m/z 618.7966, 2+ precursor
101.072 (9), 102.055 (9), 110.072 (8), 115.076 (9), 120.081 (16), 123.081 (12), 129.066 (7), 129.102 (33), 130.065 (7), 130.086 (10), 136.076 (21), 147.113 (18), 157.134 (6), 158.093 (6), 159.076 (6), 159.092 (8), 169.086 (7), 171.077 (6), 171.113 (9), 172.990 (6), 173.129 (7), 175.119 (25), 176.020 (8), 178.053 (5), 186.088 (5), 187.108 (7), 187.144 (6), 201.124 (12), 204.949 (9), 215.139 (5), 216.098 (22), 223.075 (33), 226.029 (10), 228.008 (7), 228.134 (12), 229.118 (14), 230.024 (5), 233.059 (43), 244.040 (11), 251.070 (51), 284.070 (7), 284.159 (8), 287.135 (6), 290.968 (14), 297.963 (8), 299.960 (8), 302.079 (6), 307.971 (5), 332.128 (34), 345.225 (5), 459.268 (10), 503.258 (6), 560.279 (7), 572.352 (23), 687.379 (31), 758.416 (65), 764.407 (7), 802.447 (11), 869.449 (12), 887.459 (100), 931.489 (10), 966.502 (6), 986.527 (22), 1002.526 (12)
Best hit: M[Dioxidation]SVEADINGLR (fairly confident)
Modifications: dioxidation on M1
Elemental formula: C49H85N15O20S
Theoretical neutral mass: 1235.5816 Da
Precursor mass error: -2.4 ppm
Explained intensity: 56%
Bond coverage: 8 of 10
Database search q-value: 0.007
Source protein: Keratin, type I cytoskeletal 14 (KRT14, P02533)
Precursor neutral mass: 1235.579 Da
Peak labels:
175.119 → y1
345.225 → y3
459.268 → y4
572.352 → y5
687.379 → y6
758.416 → y7
887.459 → y8
986.527 → y9
251.070 → b2
158.093 → y1-NH3
869.449 → y8-H2O
233.059 → b2-H2O
332.128 → b3-H2O
223.075 → a2
171.113 → internal-GL
187.108 → internal-SV
201.124 → internal-VE-CO
228.134 → internal-IN
229.118 → internal-VE
102.055 → E immonium

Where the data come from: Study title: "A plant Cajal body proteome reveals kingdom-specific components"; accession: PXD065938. The biological source of the sample is Nicotiana benthamiana. Conditions of this sample: material: leaf; extract: streptavidin-enriched biotinylated proteins; treatment: biotin labelling; method: Q Exactive HF, top7; pooled peak list. The peptides result from digestion with trypsin. The software merged each recognised isotope cluster into one peak at charge 1.